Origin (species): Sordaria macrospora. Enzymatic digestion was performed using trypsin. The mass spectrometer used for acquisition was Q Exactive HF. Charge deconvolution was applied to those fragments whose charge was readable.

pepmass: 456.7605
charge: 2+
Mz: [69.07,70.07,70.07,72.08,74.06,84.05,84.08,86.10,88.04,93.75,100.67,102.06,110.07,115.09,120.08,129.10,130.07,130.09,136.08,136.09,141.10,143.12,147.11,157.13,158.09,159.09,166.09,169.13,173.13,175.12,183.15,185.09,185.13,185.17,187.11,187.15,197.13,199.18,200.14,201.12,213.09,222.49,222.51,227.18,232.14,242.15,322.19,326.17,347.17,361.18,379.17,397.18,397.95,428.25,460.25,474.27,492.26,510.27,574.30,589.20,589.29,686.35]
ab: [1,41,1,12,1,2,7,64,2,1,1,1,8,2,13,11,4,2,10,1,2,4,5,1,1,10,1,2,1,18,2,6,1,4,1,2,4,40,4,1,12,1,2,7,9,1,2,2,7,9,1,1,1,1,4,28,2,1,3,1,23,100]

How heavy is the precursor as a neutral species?
911.506 Da; that is (m/z − 1.00728) times 2.

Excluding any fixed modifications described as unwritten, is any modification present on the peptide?
No, there is none to report.

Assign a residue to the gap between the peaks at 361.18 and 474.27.
Observed difference: 113.09. Matching residue: leucine or isoleucine (L/I). Residue mass: 113.08.

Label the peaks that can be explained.
mz,ion
175.12,y1 +R
361.18,y3 +AD
474.27,y4 +I
589.29,y5 +D
686.35,y6 +P
227.18,b2 +LI
158.09,y1-NH3
199.18,a2
157.13,int IA-CO
185.09,int PD-CO
185.13,int IA
213.09,int PD
326.17,int IPD
70.07,imm P
86.10,imm L/I
88.04,imm D

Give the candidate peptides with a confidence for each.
{"LIPDIADR": "very strong"}

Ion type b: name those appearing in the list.
b2.

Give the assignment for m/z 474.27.
The signal at m/z 474.27 corresponds to y4, namely the last 4 residues (IADR), charge 1+.

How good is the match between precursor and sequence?
m/z (calc) = 456.7611; error = -1.3 ppm.

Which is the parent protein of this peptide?
NADH:ubiquinone reductase (non-electrogenic) (SMACR_01935, A0A8S8ZGP8), residues 307 to 314.